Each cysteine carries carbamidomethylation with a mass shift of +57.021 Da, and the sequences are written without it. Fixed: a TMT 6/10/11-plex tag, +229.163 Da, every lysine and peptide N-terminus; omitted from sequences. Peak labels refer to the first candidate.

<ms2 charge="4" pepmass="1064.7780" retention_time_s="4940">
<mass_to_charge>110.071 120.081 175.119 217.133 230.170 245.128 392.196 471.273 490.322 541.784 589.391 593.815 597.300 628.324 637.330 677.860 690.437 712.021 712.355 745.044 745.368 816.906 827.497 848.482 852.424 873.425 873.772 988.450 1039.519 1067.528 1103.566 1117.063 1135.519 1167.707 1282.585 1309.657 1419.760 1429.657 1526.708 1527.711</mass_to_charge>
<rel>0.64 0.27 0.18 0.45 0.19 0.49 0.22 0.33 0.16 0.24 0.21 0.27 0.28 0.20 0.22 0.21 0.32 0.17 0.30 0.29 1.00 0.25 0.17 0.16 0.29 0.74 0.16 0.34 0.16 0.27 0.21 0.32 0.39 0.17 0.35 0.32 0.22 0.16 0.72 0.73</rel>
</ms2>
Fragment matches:
mz,ion
110.071,Imm-H
120.081,Imm-F
175.119,y1
217.133,int PF-CO
230.170,cleaved tag
245.128,int PF
392.196,int PFF
471.273,b7++
490.322,b2
589.391,b3
593.815,b9++
628.324,b10-H2O++
637.330,b10++
677.860,b11-H2O++
690.437,b4
712.021,b18+++
712.355,b18+++ iso1
745.044,b19+++
745.368,y6
816.906,b13++
827.497,b5
852.424,b14++
873.425,y7
988.450,y8
1067.528,b18++
1117.063,b19++
1135.519,y9
1282.585,y10
1429.657,y11
1526.708,y12
1527.711,y12 iso1
Best hit: LFVTHGGMNSVMEAVHHGVPMVGIPFFFDQPENMVR
How sure: high, 99%
Theoretical neutral mass: 4255.0831 Da; Share of listed intensity explained: 85%; Backbone bonds with an ion: 19 of 35; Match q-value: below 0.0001; Protein match: UDP-glucuronosyltransferase 3A2 (Ugt3a2, Q8JZZ0); Protein positions: 365-400; Residues whose order the peaks leave open: L1-F2, M8-N9, V11-E13, V15-G18, P20-I24, P31-V35

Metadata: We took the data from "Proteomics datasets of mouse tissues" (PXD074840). The sample is from Mus musculus. Recorded for this sample: strain: C57BL/6N; sex: male and female mixed in TMT set. Protease used: trypsin. Instrument and fragmentation method: Orbitrap Exploris 240, HCD.